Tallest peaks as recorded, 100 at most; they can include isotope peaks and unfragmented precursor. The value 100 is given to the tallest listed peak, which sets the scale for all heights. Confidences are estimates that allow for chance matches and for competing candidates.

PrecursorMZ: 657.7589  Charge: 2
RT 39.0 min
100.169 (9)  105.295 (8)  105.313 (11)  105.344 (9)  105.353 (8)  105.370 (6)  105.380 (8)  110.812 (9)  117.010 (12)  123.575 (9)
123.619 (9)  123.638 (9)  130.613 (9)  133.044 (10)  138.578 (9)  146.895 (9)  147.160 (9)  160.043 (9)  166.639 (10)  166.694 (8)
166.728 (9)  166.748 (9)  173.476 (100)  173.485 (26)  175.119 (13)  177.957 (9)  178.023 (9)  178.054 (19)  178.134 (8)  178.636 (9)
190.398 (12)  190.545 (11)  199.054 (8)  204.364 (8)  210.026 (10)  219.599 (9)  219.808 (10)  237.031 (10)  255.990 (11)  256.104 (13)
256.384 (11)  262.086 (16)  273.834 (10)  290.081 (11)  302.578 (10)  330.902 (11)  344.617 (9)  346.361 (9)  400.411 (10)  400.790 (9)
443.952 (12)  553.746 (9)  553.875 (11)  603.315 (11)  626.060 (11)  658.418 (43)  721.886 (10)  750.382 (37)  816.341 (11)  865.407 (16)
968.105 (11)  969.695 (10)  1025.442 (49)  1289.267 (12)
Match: C[Carbamidomethyl]EC[Carbamidomethyl]DFDEIAR - very high, 99%
Monoisotopic mass: 1313.5016 Da
Error: +1.2 ppm
Share of listed intensity explained: 19%
Cleavages seen: 5 of 9
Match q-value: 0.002
Taxon: Nitratidesulfovibrio vulgaris
Residues whose order the peaks leave open: C1-E2, D6-A9
Peak assignments:
mz,ion
133.044,a1
175.119,y1
262.086,a2
290.081,b2
603.315,y5
750.382,y6
865.407,y7
1025.442,y8

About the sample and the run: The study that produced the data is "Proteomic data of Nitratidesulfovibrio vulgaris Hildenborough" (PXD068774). Source species: Nitratidesulfovibrio vulgaris str. Hildenborough. The study examines how the sulfonamide antibiotic sulfamethoxazole (SMX) affects the physiology and proteome of the sulfate-reducing bacterium Nitratidesulfovibrio vulgaris Hildenborough, which transforms SMX anaerobically. Triplicate cultures grown on hydrogen plus acetate with sulfate, with or without 100 µM SMX, and SMX cultures grown with lactate and sulfate were harvested in stationary phase for label-free shotgun proteomics. Experimental condition: strain: Hildenborough DSM 644; material: whole cell pellet; treatment: no sulfamethoxazole; dose: 0 µM; medium: hydrogen, acetate, sulfate; time: day 31, late stationary phase; extract: tryptic digest of crude extract. Proteins were subjected to digestion with trypsin. Instrument: Orbitrap Fusion, HCD.